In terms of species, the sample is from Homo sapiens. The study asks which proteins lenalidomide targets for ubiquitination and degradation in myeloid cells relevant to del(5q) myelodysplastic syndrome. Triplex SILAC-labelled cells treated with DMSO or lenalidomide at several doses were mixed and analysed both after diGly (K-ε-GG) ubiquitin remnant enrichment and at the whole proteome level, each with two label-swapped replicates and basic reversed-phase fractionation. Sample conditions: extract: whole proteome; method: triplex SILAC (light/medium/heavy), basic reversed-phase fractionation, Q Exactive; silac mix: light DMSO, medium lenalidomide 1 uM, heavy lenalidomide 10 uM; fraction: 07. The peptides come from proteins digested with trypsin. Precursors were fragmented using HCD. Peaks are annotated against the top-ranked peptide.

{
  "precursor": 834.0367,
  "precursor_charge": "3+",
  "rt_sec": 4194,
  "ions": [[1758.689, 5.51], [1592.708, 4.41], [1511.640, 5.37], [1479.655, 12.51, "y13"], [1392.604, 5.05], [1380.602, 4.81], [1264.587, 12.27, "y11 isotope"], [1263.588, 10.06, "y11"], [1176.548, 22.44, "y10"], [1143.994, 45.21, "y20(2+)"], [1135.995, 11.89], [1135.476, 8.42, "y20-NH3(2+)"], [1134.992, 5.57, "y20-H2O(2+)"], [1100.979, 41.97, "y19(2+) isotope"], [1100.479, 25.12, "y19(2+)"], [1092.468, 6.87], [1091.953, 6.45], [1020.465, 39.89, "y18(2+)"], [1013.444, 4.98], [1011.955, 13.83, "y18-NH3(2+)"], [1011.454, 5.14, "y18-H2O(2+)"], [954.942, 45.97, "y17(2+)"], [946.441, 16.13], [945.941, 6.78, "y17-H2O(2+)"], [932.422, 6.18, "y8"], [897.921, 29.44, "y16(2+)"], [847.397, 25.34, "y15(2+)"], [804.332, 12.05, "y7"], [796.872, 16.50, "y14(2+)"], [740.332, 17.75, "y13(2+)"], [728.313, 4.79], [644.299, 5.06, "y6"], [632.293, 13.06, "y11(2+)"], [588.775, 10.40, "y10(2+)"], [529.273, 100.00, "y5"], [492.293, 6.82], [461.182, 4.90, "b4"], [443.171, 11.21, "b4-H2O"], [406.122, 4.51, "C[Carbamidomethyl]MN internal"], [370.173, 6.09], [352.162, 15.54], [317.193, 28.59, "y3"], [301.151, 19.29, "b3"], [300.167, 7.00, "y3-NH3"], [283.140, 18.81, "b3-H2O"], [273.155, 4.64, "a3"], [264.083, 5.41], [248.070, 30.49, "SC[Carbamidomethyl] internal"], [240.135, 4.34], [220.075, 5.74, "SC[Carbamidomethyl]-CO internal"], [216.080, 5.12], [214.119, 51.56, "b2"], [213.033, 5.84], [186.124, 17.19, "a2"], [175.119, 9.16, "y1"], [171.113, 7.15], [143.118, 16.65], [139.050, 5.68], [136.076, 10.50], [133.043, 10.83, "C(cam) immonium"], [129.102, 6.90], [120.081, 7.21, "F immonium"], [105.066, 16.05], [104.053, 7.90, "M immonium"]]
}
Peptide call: [Carbamyl]-GISC[Carbamidomethyl]MNTTLSESPFKC[Carbamidomethyl]DPDAAR
Match confidence: 0.99
Mods: carbamylation on the N-terminus, carbamidomethylation on C4 and carbamidomethylation on C16 | Chemical formula: C101H162N30O38S3 | Calculated mass: 2499.0828 Da | Share of listed intensity explained: 80% | Species: Homo sapiens | Observed mass: 2499.088 Da | Residues whose order the peaks leave open: G1-I2, S10-E11, P13-F14, P18-D19